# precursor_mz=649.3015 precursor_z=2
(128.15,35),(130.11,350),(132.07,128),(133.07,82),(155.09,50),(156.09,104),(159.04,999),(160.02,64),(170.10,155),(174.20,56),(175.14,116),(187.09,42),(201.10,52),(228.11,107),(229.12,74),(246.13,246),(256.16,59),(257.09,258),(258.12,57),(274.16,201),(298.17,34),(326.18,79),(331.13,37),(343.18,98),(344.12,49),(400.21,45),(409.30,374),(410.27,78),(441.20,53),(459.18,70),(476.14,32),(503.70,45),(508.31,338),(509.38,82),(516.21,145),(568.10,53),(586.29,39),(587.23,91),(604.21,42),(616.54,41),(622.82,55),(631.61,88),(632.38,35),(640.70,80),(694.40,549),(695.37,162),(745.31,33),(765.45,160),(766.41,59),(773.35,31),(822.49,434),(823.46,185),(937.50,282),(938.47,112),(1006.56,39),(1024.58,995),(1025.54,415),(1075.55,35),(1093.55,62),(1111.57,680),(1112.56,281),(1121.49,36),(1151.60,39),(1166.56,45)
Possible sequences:
- WSSDGAWVYAR: 0.99
Calculated monoisotopic mass: 1296.5887 Da | Error: -0.2 ppm | Source protein: SH3 type 3 domain protein (Ccel_1893, B8I398) | Protein positions: 82-92 | Residues whose order the peaks leave open: Y9-A10
Peaks accounted for: 175.14 (y1 +R), 409.30 (y3 +YA), 508.31 (y4 +V), 694.40 (y5 +W), 765.45 (y6 +A), 822.49 (y7 +G), 937.50 (y8 +D), 1024.58 (y9 +S), 1111.57 (y10 +S), 274.16 (b2 +WS), 476.14 (b4 +SD), 604.21 (b6 +GA), 228.11 (y2-18), 1006.56 (y9-18), 1093.55 (y10-18), 256.16 (b2-18), 257.09 (b2-17), 343.18 (b3-18), 459.18 (b4-17), 586.29 (b6-18), 773.35 (b7-17), 246.13 (a2 or y2), 410.27 (y3 13C), 509.38 (y4 13C), 695.37 (y5 13C), 766.41 (y6 13C), 823.46 (y7 13C), 938.47 (y8 13C), 1025.54 (y9 13C), 1112.56 (y10 13C)

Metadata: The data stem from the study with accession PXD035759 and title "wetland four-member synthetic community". Experimental condition: organism: Ruminiclostridium cellulolyticum + Desulfovibrio vulgaris + Methanospirillum hungatei + Methanosaeta concilii; strain: H10 + Hildenborough + JF-1 + GP6; material: cells (quad-culture cell pellet); medium: modified VM medium with 10 g/L cellulose. Protease used: trypsin. The spectra come from LTQ Orbitrap Elite, and fragmentation was by HCD. Fragment tolerance: 0.5 m/z.